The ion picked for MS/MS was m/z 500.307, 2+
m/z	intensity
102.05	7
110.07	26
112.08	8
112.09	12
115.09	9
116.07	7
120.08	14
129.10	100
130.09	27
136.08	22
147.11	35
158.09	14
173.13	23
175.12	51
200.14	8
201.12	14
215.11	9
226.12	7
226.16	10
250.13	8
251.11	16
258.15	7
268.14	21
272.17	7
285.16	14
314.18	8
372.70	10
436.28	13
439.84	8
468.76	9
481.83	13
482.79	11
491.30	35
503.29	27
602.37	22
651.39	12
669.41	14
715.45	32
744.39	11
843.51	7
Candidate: QRIVATVGR
Chance of being right: 99%
Mods: none
Molecular formula: C42H78N16O12
Explained intensity: 38%
Bonds covered: 5 of 8
Precursor neutral mass: 998.599 Da
Residues the ladder does not order: I3-V4, A5-T6, V7-G8
Marked peaks:
175.12,y1
503.29,y5
715.45,y7
436.28,y8^2
285.16,b2
669.41,b6
158.09,y1-NH3
215.11,y2-NH3
314.18,y3-NH3
268.14,b2-NH3
651.39,b6-H2O
491.30,prec-H2O^2
258.15,int TVG
112.09,Imm-R-NH3

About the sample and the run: The sample: run type: standard. Fragmentation type: HCD. No biological sample was used; the peptides were synthesised.